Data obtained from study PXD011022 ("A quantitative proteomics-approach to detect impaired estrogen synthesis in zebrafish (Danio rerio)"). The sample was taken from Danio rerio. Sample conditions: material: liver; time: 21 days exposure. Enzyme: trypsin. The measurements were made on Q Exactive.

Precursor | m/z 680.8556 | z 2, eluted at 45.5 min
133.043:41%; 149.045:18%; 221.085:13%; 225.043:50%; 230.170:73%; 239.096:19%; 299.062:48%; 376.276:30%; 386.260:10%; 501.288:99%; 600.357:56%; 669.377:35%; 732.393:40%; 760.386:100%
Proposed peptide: [TMT6plex]-GVDVC[Carbamidomethyl]INNAGL 80%
Peaks accounted for:
| m/z | ion |
|---|---|
| 760.386 | b5 |
| 501.288 | b3 |
| 230.170 | cleaved tag |
| 600.357 | b4 |
| 133.043 | imm(C(cam)) |
| 732.393 | a5 |
| 386.260 | b2 |